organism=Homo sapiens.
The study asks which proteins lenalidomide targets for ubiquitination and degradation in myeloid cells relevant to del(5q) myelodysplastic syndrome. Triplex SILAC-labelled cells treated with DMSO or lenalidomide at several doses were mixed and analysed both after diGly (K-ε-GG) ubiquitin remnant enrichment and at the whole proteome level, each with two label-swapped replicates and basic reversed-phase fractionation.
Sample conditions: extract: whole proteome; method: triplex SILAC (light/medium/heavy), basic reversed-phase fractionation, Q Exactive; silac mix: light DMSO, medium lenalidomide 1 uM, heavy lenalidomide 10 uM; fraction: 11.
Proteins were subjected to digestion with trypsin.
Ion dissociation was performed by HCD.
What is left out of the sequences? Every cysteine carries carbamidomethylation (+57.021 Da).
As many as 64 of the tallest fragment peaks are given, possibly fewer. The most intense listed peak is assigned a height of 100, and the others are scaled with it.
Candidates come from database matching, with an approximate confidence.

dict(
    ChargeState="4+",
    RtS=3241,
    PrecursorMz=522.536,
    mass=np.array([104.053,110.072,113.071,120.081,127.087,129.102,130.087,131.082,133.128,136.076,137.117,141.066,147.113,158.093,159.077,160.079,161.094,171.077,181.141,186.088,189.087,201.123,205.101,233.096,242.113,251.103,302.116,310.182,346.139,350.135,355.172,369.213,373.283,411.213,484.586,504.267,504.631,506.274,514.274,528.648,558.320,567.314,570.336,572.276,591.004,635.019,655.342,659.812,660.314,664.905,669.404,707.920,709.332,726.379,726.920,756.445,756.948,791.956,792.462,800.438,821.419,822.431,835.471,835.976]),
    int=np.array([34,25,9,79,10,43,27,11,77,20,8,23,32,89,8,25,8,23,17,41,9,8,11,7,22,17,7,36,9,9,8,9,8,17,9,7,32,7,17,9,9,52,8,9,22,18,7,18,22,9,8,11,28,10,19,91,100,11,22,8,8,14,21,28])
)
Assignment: NAMTSAPSKDQVQLKDLLK
Certainty: probable, 90%
Could also be: n/a
Modifications: none | Calculated mass: 2086.1092 Da | Matched intensity: 42% | Bond coverage: 8 of 18 | Protein match: Protein strawberry notch homolog 1 (SBNO1, A3KN83) | Organism: Homo sapiens | Order not fixed by the main ion series: N1-A2, S8-D16
Labelled peaks:
- 756.948: y13^2+ isotope
- 756.445: y13^2+
- 158.093: a2
- 129.102: y1-H2O
- 186.088: b2
- 104.053: immonium M
- 504.631: y13^3+
- 147.113: y1
- 835.976: y15^2+ isotope
- 130.087: y1-NH3
- 591.004: y16^3+
- 835.471: y15^2+
- 791.956: y14^2+
- 707.920: y12^2+
- 373.283: y3
- 655.342: int PSKDQV